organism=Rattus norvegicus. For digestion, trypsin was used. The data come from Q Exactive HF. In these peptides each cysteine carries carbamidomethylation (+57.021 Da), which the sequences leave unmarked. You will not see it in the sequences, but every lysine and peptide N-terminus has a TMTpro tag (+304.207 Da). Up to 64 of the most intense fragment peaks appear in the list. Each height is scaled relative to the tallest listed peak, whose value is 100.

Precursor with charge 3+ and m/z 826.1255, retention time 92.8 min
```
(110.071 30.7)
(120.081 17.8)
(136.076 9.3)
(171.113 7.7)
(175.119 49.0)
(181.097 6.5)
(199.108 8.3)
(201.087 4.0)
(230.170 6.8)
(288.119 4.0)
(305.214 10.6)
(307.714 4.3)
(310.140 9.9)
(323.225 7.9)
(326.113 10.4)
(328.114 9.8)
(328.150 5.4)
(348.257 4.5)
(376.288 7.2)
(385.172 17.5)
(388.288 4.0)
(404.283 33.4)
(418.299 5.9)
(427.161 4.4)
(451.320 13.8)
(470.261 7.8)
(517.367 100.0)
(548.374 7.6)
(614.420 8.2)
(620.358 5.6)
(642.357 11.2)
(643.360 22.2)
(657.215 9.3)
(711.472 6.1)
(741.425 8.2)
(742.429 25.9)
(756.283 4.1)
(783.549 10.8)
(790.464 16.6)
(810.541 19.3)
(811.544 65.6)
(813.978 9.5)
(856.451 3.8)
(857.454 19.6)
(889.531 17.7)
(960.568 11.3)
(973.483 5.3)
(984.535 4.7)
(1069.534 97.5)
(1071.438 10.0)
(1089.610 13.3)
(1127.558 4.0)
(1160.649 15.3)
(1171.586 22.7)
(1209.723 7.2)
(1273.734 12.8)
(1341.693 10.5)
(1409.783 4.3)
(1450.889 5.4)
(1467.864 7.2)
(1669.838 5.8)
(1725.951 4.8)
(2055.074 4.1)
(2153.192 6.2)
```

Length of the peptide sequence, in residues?
21 residues.

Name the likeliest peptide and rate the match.
- VLPPVPTEGLTPDDVPALADR [0.99]

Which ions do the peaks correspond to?
175.119 (y1), 181.097 (y3++), 288.119 (internal TEG), 305.214 (intact tag), 310.140 (internal PTE-H2O), 328.114 (internal PDD), 328.150 (internal PTE), 376.288 (a1), 385.172 (internal PTEG), 404.283 (b1), 517.367 (b2), 614.420 (b3), 642.357 (y6), 711.472 (b4), 741.425 (y7), 810.541 (b5), 856.451 (y8), 2055.074 (y20-H2O)

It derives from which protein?
1-acyl-sn-glycerol-3-phosphate acyltransferase (Agpat1, F7EQT9), residues 314 to 334.

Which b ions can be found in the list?
b1, b2, b3, b4 and b5.

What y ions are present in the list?
y1, y3, y6, y7 and y8.